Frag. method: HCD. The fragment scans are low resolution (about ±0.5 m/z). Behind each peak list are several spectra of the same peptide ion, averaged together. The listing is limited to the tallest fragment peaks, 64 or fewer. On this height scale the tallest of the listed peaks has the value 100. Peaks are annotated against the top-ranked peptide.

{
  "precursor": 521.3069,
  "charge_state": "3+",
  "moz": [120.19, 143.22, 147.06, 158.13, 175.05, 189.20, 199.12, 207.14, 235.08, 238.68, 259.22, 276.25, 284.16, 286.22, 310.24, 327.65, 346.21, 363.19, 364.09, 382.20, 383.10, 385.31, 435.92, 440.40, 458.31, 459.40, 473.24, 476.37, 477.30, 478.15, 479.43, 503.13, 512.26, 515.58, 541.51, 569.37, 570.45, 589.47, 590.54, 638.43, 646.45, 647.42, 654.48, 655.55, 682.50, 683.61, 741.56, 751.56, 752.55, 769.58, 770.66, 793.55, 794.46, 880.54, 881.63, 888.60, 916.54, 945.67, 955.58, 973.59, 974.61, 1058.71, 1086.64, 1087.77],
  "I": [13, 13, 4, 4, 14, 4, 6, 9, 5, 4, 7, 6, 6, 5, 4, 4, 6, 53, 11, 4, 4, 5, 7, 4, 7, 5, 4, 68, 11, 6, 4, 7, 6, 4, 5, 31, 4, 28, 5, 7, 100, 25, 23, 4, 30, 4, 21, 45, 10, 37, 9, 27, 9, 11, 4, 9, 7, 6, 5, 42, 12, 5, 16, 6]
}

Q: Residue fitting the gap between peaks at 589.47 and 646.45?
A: Subtraction gives 56.98, which matches the residue mass of glycine (G) (57.02).

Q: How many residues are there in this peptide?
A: It contains 14 residues.

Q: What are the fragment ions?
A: {"175.05": "y1 +R", "276.25": "y2 +T", "363.19": "y3 +S", "476.37": "y4 +L", "238.68": "y4^2+", "589.47": "y5 +L", "646.45": "y6 +G", "793.55": "y7 +F", "880.54": "y8 +S", "286.22": "b2 +ER", "512.26": "b4 +LL", "569.37": "b5 +G", "682.50": "b6 +L", "769.58": "b7 +S", "385.31": "b7^2+", "916.54": "b8 +F", "973.59": "b9 +G", "1086.64": "b10 +L", "158.13": "y1-NH3", "259.22": "y2-NH3", "346.21": "y3-NH3", "458.31": "y4-H2O", "955.58": "b9-H2O", "654.48": "a6", "741.56": "a7", "888.60": "a8", "120.19": "immonium F", "364.09": "y3 M+1", "477.30": "y4 M+1", "570.45": "b5 M+1", "590.54": "y5 M+1", "647.42": "y6 M+1", "683.61": "b6 M+1", "770.66": "b7 M+1", "794.46": "y7 M+1", "881.63": "y8 M+1", "974.61": "b9 M+1", "1087.77": "b10 M+1"}

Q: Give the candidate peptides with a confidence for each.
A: ERLLGLSFGLLSTR
Estimated probability: 99%

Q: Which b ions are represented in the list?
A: b2, b4, b5, b6, b7, b8, b9 and b10.

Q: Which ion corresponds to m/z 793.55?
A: The peak at m/z 793.55 comes from y7, that is, the last 7 residues (FGLLSTR), charge 1+.